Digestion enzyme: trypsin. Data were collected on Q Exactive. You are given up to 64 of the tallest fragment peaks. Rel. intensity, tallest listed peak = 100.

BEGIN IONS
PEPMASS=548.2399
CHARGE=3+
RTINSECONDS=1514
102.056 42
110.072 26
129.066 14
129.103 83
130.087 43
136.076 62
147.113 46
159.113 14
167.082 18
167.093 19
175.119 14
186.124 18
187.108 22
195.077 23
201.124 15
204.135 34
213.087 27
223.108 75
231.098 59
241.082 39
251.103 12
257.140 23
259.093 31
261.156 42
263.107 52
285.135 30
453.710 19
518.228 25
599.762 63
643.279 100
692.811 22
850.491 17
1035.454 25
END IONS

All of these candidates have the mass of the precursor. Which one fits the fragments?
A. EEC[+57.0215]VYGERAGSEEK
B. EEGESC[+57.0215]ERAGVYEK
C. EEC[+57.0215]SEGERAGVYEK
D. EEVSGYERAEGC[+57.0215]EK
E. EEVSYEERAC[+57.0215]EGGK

Answer: E (EEVSYEERAC[+57.0215]EGGK).

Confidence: high
Assignments: 102.056 -> a1, 129.103 -> y1-H2O, 130.087 -> y1-NH3, 136.076 -> imm. Y, 147.113 -> y1, 186.124 -> y2-H2O, 187.108 -> y2-NH3, 204.135 -> y2, 223.108 -> internal SY-CO, 231.098 -> a2, 241.082 -> b2-H2O, 251.103 -> internal SY, 259.093 -> b2, 261.156 -> y3, 453.710 -> y8^2, 518.228 -> y9^2, 599.762 -> y10^2, 643.279 -> y11^2, 692.811 -> y12^2, 1035.454 -> y9